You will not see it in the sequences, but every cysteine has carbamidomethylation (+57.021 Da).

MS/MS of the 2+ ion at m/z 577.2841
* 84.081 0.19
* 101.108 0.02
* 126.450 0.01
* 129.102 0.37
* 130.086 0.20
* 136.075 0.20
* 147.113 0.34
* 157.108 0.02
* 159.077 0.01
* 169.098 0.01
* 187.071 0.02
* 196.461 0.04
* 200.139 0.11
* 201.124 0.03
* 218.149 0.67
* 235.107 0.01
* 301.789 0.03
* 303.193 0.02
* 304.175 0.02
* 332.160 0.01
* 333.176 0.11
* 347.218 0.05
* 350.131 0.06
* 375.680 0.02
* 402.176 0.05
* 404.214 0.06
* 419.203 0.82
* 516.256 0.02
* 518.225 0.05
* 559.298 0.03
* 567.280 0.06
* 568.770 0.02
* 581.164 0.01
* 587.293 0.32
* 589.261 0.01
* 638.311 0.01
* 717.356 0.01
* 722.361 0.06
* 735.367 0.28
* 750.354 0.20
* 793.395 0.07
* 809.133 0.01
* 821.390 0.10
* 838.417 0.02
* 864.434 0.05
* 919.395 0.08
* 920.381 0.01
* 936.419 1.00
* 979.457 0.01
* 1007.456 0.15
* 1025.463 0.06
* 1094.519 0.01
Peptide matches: {"RFDPAYADAK": "99%"}
Modifications: none
Chemical formula: C52H76N14O16
Precursor error: -2.4 ppm
Matched intensity: 94%
Backbone bonds with an ion: 8 of 9
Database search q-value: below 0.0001
Observed mass: 1152.554 Da
What each peak is:
* 936.419 = b8
* 419.203 = b3
* 218.149 = y2
* 129.102 = y1-H2O
* 147.113 = y1
* 587.293 = b5
* 735.367 = y7
* 130.086 = y1-NH3
* 136.075 = immonium Y
* 750.354 = b6
* 84.081 = immonium K-NH3
* 1007.456 = b9
* 333.176 = y3
* 200.139 = y2-H2O
* 821.390 = b7
* 919.395 = b8-NH3
* 793.395 = a7
* 404.214 = y4
* 350.131 = int. YAD
* 567.280 = y5
* 722.361 = a6
* 402.176 = b3-NH3
* 518.225 = int. PAYAD
* 559.298 = a5
* 201.124 = y2-NH3
* 568.770 = parent-NH3 2+
* 304.175 = b2
* 187.071 = int. AD
* 516.256 = b4
* 375.680 = b6 2+
* 101.108 = immonium K
* 332.160 = int. PAY
* 979.457 = y9-H2O
* 169.098 = int. PA
* 589.261 = int. PAYADA
* 638.311 = y6
* 159.077 = int. AD-CO
* 717.356 = y7-H2O
* 235.107 = int. AY

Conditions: The origin of the sample is Sordaria macrospora. The sample: strain: R19027 (wild type); genotype: wild type; genome: PRJNA391581; material: mycelium; time: 7 days; medium: BMM liquid medium; method: trypsin digestion, pH 8. enzyme=trypsin.